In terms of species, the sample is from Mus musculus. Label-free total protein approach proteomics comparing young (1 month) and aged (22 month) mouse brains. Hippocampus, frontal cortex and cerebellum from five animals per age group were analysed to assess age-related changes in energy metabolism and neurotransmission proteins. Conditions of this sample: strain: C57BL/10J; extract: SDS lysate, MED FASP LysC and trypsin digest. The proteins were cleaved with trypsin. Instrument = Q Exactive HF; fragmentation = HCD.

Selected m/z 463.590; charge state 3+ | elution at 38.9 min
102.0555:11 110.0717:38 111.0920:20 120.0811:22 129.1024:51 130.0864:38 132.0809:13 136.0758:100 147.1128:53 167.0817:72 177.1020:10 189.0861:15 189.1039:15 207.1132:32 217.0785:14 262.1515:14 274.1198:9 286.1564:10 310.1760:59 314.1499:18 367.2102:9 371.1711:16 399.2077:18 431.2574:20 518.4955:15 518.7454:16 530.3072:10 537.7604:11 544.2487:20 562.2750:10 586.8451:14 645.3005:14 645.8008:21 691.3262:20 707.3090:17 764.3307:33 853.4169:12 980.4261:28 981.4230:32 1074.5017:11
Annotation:
- 147.1128: y1
- 189.1039: y3++
- 530.3072: y8++
- 586.8451: y9++
- 217.0785: b2
- 129.1024: y1-H2O
- 130.0864: y1-NH3
- 189.0861: a2
- 102.0555: imm E
- 110.0717: imm H
- 136.0758: imm Y
Matches: {"SELHRLYLTEK": "probable, 90%"}
Formula: C62H101N17O19 | Theoretical neutral mass: 1387.7460 Da | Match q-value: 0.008 | Source protein: E3 ubiquitin-protein ligase UBR4 (Ubr4, A2AN08) | Location: 4087-4097 | Observed mass: 1387.748 Da